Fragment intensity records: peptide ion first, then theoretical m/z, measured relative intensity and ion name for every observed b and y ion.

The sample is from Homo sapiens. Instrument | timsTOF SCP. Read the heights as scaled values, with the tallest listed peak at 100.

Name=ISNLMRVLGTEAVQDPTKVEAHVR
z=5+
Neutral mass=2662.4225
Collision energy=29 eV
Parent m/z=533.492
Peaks
• (201.123 100) b2
• (419.748 82) y7++
• (428.250 85) b4
• (482.283 71) y4
• (518.799 72) y9++
• (576.312 78) y10++
• (611.326 73) y5
• (640.341 47) y11++
• (710.394 67) y6
• (814.427 24) b15++
• (838.489 14) y7
• (939.537 37) y8
• (1036.590 39) y9

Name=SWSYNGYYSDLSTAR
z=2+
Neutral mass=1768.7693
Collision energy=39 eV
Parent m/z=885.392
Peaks
• (246.156 69) y2
• (274.119 63) b2
• (347.204 69) y3
• (361.151 92) b3
• (434.236 75) y4
• (524.214 100) b4
• (547.320 86) y5
• (662.347 54) y6
• (695.278 59) b6
• (749.379 46) y7
• (858.342 9) b7
• (912.442 30) y8
• (1021.405 9) b8
• (1075.505 32) y9
• (1132.527 70) y10

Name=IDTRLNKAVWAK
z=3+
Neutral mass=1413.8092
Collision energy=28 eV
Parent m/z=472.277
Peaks
• (218.150 17) y2
• (357.201 21) b6++
• (404.229 51) y3
• (456.767 17) b8++
• (486.267 27) b4
• (503.298 100) y4
• (574.335 48) y5
• (593.856 61) y10++
• (599.341 21) b10++
• (599.351 19) b5
• (651.370 99) y11++
• (702.430 21) y6
• (713.394 17) b6
• (816.473 12) y7
• (841.489 15) b7
• (912.526 26) b8

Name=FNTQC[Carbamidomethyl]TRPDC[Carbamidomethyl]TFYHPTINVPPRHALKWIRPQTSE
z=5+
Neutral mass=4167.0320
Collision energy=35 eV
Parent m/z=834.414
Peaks
• (262.119 70) b2
• (336.140 72) y3
• (363.166 25) b3
• (454.706 37) b7++
• (508.762 59) y8++
• (561.251 100) y5
• (572.809 76) y9++
• (651.255 61) b5
• (717.353 29) y6
• (752.303 28) b6
• (830.437 57) y7
• (908.404 23) b7
• (908.502 48) y15++
• (914.880 62) b14++
• (1016.516 32) y8
• (1122.124 71) y19++
• (1127.494 47) b18++
• (1170.650 80) y20++

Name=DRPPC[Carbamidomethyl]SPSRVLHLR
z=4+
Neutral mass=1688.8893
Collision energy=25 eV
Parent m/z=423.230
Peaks
• (272.135 30) b2
• (357.155 57) b6++
• (369.188 100) b3
• (397.261 30) y6++
• (425.262 17) y3
• (440.777 65) y7++
• (489.304 49) y8++
• (532.820 70) y9++
• (538.346 35) y4
• (612.835 44) y10++
• (637.414 48) y5

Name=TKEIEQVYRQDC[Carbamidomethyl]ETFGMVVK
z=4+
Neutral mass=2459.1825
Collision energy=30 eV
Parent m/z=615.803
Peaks
• (230.150 32) b2
• (246.181 28) y2
• (301.163 36) b5++
• (340.694 57) y6++
• (345.250 22) y3
• (359.193 60) b3
• (365.193 34) b6++
• (391.217 9) y7++
• (414.727 47) b7++
• (472.277 41) b4
• (476.290 35) y4
• (533.312 100) y5
• (601.319 32) b5
• (638.338 51) b10++
• (680.380 66) y6
• (695.852 61) b11++
• (729.378 29) b6
• (735.347 36) y12++
• (775.867 25) b12++
• (781.428 57) y7
• (816.879 23) y13++
• (828.446 21) b7
• (840.388 21) b13++
• (866.413 29) y14++
• (890.912 26) b14++
• (910.470 19) y8
• (930.443 14) y15++
• (991.509 13) b8
• (1058.477 4) b17++